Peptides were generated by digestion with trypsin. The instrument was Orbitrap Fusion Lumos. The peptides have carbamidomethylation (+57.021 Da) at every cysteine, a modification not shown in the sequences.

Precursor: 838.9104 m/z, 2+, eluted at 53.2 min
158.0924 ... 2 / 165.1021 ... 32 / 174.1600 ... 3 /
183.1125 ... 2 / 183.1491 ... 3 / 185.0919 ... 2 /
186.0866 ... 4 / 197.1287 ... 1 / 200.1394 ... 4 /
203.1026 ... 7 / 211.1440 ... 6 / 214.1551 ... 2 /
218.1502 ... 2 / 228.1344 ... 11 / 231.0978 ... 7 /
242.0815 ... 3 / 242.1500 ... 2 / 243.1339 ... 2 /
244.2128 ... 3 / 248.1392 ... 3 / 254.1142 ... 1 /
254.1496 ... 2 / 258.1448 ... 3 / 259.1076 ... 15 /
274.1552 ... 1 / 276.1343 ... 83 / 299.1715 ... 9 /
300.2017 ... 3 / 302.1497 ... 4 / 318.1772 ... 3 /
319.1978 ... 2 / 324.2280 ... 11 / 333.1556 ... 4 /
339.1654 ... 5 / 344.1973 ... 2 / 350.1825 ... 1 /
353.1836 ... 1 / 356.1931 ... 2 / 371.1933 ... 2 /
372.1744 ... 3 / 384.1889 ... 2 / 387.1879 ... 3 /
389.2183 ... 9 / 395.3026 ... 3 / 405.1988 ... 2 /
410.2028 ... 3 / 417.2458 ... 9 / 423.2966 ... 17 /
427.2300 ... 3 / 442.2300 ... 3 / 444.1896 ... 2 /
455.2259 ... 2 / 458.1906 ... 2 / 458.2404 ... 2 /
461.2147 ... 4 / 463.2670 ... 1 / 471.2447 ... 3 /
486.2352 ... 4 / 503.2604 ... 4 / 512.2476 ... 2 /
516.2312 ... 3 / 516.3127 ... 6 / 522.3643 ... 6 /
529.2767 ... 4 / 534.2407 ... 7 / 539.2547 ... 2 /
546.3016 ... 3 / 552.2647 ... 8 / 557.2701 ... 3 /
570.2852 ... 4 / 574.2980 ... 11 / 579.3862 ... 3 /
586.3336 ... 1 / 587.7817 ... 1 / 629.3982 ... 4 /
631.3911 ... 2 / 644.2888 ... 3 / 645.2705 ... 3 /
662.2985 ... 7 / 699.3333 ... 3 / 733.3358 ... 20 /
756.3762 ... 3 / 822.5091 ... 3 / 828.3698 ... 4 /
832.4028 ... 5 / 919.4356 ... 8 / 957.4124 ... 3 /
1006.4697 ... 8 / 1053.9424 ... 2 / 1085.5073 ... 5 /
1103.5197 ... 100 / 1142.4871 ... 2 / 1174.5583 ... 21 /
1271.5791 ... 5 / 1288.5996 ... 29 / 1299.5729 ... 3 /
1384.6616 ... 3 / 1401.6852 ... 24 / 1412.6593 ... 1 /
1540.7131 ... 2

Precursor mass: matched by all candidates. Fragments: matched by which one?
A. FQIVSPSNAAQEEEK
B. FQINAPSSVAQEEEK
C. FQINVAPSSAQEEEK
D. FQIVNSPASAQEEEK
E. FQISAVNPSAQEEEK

B = FQINAPSSVAQEEEK. Matched b and y ion counts: 8 for A, 16 for B, 11 for C, 8 for D and 9 for E.

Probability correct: 0.99
Peak labels: y3 at 405.1988; y4 at 534.2407; y5 at 662.2985; y6 at 733.3358; y7 at 832.4028; y8 at 919.4356; y9 at 1006.4697; y10 at 1103.5197; y10 2+ at 552.2647; y11 at 1174.5583; y11 2+ at 587.7817; y12 at 1288.5996; b2 at 276.1343; b3 at 389.2183; b4 at 503.2604; b5 at 574.2980; y2-H2O at 258.1448; y3-H2O at 387.1879; y4-H2O at 516.2312; y5-H2O at 644.2888; y5-NH3 at 645.2705; y10-H2O at 1085.5073; y12-NH3 at 1271.5791; y14-H2O 2+ at 756.3762; b2-NH3 at 259.1076; b4-NH3 at 486.2352; b5-NH3 at 557.2701; a2 at 248.1392; a5 at 546.3016; internal NA-CO at 158.0924; internal PS at 185.0919; internal NA at 186.0866; internal IN-CO at 200.1394; internal QI-CO at 214.1551; internal IN at 228.1344; internal QI at 242.1500; internal INA at 299.1715; internal QIN at 356.1931; internal PSSV at 371.1933; internal QINA at 427.2300; internal PSSVA at 442.2300; internal AQEE at 458.1906; internal PSSVAQ at 570.2852